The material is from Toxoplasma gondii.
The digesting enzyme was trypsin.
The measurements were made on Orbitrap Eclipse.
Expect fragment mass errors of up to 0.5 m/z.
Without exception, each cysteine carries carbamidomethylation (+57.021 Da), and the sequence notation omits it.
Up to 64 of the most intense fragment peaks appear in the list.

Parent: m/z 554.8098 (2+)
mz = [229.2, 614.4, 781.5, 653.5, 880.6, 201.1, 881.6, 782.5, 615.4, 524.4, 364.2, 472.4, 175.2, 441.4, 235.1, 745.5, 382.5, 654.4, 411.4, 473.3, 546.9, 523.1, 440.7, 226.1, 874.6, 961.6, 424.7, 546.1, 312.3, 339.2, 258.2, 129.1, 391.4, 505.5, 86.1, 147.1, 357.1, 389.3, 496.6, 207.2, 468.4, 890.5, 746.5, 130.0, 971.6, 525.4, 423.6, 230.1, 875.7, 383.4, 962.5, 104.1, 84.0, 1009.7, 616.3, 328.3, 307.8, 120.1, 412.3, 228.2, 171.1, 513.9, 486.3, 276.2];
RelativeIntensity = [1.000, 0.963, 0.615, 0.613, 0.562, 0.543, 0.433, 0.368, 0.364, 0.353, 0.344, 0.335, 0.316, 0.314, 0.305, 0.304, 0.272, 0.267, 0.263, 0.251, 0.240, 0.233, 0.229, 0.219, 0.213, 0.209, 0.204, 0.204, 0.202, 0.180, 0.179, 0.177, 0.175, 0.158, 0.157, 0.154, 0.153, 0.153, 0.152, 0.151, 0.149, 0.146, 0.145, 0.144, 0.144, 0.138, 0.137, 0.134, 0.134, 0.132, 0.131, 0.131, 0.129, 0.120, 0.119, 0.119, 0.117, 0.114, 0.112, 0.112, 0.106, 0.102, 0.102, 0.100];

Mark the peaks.
y(1) +R: 175.2
y(2) +H: 312.3
y(3) +V: 411.4
y(4) +I: 524.4
y(5) +E: 653.5
y(6) +Q: 781.5
y(6)^2: 391.4
y(7) +V: 880.6
y(8) +E: 1009.7
y(8)^2: 505.5
b(2) +VE: 229.2
b(3) +V: 328.3
a(2): 201.1
precursor-H2O^2: 546.1
immonium L/I: 86.1
y(4) iso1: 525.4
y(5) iso1: 654.4
y(6) iso1: 782.5

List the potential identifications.
#1 VEVQEIVHR: very high, 99%

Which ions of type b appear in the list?
b2 and b3.

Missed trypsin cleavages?
No missed cleavages.